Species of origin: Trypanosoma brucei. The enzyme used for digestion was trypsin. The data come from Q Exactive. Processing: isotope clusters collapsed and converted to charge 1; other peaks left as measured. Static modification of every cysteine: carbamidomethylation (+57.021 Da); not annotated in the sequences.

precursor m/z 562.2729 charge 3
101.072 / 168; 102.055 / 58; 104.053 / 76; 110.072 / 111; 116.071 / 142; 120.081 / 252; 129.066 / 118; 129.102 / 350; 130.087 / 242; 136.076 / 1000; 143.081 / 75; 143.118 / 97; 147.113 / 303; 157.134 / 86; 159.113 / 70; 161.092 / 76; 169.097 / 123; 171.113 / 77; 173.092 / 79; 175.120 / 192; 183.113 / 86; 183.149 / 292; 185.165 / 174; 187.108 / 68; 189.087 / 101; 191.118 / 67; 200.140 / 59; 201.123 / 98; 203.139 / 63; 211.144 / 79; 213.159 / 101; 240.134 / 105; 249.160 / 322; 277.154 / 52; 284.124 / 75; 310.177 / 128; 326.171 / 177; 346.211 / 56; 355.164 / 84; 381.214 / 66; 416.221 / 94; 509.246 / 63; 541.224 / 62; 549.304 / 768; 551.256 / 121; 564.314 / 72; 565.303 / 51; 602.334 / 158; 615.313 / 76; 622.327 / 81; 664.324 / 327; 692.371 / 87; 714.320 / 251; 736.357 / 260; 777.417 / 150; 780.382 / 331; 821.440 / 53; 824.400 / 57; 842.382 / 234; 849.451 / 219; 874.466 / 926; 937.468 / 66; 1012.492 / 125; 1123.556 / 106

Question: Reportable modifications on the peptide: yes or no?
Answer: Negative.

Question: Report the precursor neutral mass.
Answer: Applying (m/z − 1.00728) × 3 yields 1683.797 Da.

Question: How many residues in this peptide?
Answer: The peptide is 16 residues long.

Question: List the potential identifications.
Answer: STTAESYAPIDPAAYK (confidence 0.99)

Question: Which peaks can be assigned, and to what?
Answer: 102.055 = imm E, 129.102 = y1-H2O+, 130.087 = y1-NH3+, 136.076 = imm Y, 147.113 = y1+, 161.092 = a2+, 189.087 = b2+, 240.134 = int. PAA, 284.124 = int. DPA, 310.177 = y2+, 326.171 = int. PID, 355.164 = int. DPAA, 381.214 = y3+, 549.304 = y5+, 565.303 = int. PIDPAA, 664.324 = y6+, 777.417 = y7+, 874.466 = y8+